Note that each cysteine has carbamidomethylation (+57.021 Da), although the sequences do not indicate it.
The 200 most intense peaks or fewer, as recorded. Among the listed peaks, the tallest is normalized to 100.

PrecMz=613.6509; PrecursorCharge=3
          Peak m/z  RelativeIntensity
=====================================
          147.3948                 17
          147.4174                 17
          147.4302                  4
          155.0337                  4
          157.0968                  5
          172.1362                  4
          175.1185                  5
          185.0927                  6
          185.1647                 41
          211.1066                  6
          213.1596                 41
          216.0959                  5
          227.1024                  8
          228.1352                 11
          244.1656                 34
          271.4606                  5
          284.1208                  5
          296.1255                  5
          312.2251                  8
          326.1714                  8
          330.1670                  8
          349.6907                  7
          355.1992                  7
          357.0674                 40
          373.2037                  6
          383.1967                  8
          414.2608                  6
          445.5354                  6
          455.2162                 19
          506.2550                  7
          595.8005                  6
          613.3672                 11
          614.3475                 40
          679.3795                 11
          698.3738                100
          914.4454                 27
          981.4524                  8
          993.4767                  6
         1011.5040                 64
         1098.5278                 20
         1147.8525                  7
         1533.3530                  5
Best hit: VLVETAQSPSEPEVEPK
Posterior probability: 99%
Molecular formula: C80H131N19O30
Backbone bonds with an ion: 8 of 16
Species: Trichoplusia ni
Fragment ions: 157.0968 is internal-SP-CO; 185.0927 is internal-SP; 185.1647 is a(2); 213.1596 is b(2); 216.0959 is internal-QS; 227.1024 is internal-EP; 244.1656 is y(2); 312.2251 is b(3); 326.1714 is internal-PEV; 330.1670 is internal-VET; 349.6907 is y(6)++; 355.1992 is y(3)-H2O; 373.2037 is y(3); 455.2162 is internal-EPEV; 506.2550 is y(9)++; 698.3738 is y(6); 914.4454 is y(8); 993.4767 is y(9)-H2O; 1011.5040 is y(9); 1098.5278 is y(10)

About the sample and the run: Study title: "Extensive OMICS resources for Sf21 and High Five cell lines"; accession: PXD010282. The study covers Spodoptera frugiperda and Trichoplusia ni. The sample: strain: High Five; material: cells; extract: tryptic peptides, high pH reversed-phase prefractionated; method: MaxQuant Andromeda peak list, HCD FTMS. Proteins were proteolysed with trypsin. These are deconvoluted peaks, so an ion of higher charge, the precursor included, can appear at its 1+ m/z.